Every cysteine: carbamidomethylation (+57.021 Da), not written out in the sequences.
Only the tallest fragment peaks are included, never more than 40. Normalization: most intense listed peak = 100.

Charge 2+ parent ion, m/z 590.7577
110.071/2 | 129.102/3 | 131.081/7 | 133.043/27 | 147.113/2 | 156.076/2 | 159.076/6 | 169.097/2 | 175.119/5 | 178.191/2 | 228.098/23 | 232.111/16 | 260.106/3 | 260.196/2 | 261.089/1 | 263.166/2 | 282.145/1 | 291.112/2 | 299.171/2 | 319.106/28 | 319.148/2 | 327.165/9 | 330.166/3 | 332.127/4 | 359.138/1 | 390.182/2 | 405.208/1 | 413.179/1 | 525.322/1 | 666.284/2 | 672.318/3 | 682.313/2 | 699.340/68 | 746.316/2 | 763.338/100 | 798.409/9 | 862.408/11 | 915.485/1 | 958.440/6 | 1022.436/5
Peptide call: SACVPNM(ox)TER
Estimated confidence: confident
PTMs: oxidation on M7 | Chemical formula: C45H77N15O18S2 | Calculated monoisotopic mass: 1179.5012 Da | Cleavages seen: 6 of 9 | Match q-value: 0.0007 | Neutral mass: 1179.501 Da | Stretches of unproven order: S1-A2, N6-M7, T8-E9
Fragment assignments: 175.12 [y1], 405.21 [y3], 666.28 [y5], 763.34 [y6], 862.41 [y7], 1022.44 [y8], 159.08 [b2], 319.11 [b3], 699.34 [y6-CH4SO], 746.32 [y6-NH3], 798.41 [y7-CH4SO], 958.44 [y8-CH4SO], 131.08 [a2], 291.11 [a3], 232.11 [int(CV-CO)], 260.11 [int(CV)], 359.14 [int(PNM(ox))], 133.04 [imm C(cam)]

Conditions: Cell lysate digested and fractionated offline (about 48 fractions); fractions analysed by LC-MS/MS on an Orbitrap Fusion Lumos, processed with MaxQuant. Protein cleavage by trypsin. Acquired on Orbitrap Fusion Lumos.